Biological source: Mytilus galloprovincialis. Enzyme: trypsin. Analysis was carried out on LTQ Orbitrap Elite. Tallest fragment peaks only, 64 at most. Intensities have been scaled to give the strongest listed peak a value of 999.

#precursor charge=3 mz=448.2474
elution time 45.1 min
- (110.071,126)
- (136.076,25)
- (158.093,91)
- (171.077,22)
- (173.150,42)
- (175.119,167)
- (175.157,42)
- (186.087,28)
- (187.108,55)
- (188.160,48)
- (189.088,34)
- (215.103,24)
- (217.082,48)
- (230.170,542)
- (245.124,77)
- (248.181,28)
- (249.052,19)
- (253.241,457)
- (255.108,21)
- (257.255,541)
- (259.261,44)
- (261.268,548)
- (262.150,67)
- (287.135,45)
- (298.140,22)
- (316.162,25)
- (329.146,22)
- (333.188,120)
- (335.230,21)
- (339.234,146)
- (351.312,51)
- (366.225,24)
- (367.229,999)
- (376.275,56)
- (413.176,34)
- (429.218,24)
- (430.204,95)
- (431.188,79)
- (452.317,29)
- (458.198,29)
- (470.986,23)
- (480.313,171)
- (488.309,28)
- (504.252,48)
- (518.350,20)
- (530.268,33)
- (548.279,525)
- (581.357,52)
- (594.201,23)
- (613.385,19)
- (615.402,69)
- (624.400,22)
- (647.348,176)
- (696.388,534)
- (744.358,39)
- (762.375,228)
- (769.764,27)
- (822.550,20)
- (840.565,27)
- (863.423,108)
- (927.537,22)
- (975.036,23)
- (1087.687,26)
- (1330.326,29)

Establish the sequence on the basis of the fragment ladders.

The precursor ion (m/z 448.2474, charge 3+) has a neutral mass of 1341.720 Da.

Starting from water plus a proton (19.018), the y series reads from the C-terminus:
y1 175.119: +156.101 = R
y2 262.150: +87.031 = S
y3 333.188: +71.038 = A
y5 548.279: +215.091 = possibly N + T, or Q + S (order not shown)
y6 647.348: +99.069 = V
y7 762.375: +115.027 = D
y8 863.423: +101.048 = T
What remains between the final y ion and the whole peptide (MH+)? 479.30 = possibly H + L/I, after taking off the terminal +229.16 (order not shown)

b ladder, starting at 1.007 for a proton, read from the N-terminus:
b1 367.229: +366.222 = H with the terminal +229.16
b2 480.313: +113.084 = L/I
b3 581.357: +101.044 = T
b4 696.388: +115.031 = D

Sequence with mass gaps: [TMT6plex]-HLTDV[gap 215.091]ASR. L is written for L/I.

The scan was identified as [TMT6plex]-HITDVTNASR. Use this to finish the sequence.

TN accounts for the 215.091 gap (calc. 215.091).
Its calculated mass is 1341.720 Da, and the precursor gives 1341.720.

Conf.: 0.99
Ion assignments: 175.119 (y1), 262.150 (y2), 333.188 (y3), 548.279 (y5), 647.348 (y6), 762.375 (y7), 863.423 (y8), 367.229 (b1), 480.313 (b2), 581.357 (b3), 696.388 (b4), 158.093 (y1-NH3), 245.124 (y2-NH3), 316.162 (y3-NH3), 429.218 (y4-H2O), 430.204 (y4-NH3), 530.268 (y5-H2O), 744.358 (y7-H2O), 339.234 (a1), 452.317 (a2), 186.087 (int(NA)), 187.108 (int(DV-CO)), 189.088 (int(TD-CO)), 215.103 (int(DV)), 217.082 (int(TD)), 287.135 (int(TNA)), 110.071 (imm. H), 230.170 (intact tag)